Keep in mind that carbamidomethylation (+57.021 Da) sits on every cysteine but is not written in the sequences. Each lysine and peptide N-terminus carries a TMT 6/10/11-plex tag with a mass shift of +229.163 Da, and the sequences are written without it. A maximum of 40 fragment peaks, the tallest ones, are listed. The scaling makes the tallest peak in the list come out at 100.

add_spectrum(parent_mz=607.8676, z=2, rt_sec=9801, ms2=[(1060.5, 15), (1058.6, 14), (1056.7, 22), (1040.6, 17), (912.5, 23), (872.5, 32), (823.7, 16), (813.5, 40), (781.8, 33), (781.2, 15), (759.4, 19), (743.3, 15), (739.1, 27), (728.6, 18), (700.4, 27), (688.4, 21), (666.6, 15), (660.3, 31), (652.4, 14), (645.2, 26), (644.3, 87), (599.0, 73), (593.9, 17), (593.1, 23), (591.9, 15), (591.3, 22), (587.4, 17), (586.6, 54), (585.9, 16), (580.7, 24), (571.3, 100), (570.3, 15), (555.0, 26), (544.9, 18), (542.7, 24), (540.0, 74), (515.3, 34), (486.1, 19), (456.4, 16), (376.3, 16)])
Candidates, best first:
1) ILDELVQR - 0.99
Molecular formula: C51[13C]4H96N13[15N]O16 | Error: -2.2 ppm | Intensity explained: 44% | Cleavages seen: 7 of 7 | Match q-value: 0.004 | Measured neutral mass: 1213.721 Da
Fragment assignments:
- y4, 515.3
- y5, 644.3
- y6, 759.4
- y7, 872.5
- b2, 456.4
- b3, 571.3
- b4, 700.4
- b5, 813.5
- b6, 912.5
- b7, 1040.6
- parent-H2O++, 599.0
- y5 isotope, 645.2

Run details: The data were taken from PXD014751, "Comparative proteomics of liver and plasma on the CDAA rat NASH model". Organism of origin: Rattus norvegicus. Experimental condition: strain: Han Wistar (RjHan:WI); time: 12 weeks on diet; diet: CDAA and CSAA animals mixed in one TMT plex. Protease: trypsin. Fragment spectra were generated by CID and measured on Orbitrap Fusion Lumos. Fragment tolerance: 0.5 m/z.